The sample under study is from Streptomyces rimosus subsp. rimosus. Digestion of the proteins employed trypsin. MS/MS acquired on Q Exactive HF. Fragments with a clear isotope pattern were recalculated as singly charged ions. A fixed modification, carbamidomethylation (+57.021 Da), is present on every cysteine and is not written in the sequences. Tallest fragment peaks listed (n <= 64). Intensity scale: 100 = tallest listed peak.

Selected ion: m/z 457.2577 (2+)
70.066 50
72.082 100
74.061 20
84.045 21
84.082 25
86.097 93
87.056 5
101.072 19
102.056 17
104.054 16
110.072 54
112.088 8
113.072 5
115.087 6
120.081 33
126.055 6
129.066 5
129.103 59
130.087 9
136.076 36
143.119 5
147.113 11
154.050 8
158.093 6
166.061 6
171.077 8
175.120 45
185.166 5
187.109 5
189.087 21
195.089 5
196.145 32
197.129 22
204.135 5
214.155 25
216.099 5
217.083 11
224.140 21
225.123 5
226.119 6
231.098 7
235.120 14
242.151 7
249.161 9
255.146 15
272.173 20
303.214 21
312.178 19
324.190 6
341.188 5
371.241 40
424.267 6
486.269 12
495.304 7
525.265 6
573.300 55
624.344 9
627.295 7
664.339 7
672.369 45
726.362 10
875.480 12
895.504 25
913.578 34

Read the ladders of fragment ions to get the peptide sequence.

The neutral mass is 912.501 Da for the 2+ precursor at m/z 457.2577.

From the C-terminus, the y series, with water plus one proton (19.018) as its origin:
y1 175.120: +156.102 = R
y2 272.173: +97.053 = P
y3 371.241: +99.068 = V
y4 486.269: +115.028 = D
y5 573.300: +87.031 = S
y6 672.369: +99.069 = V
Between the last y ion and the whole peptide (MH+): 241.14 = a gap that fits L/I + Q (order open)

What the steps support is [gap 241.14]VSDVPR; they leave the rest open.

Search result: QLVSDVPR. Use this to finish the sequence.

The gap of 241.14 is QL, calculated 241.143.
Its calculated mass is 912.503 Da, and the precursor gives 912.501.

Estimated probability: 99%
Fragment ions:
70.066 imm P
72.082 imm V
84.045 imm Q-NH3
86.097 imm L/I
101.072 a1
112.088 imm R-NH3
158.093 y1-NH3
175.120 y1
187.109 internal-VS
197.129 internal-VP
214.155 a2
224.140 b2-H2O
225.123 b2-NH3
242.151 b2
255.146 y2-NH3
272.173 y2
324.190 b3-NH3
371.241 y3
486.269 y4
525.265 b5-H2O
573.300 y5
672.369 y6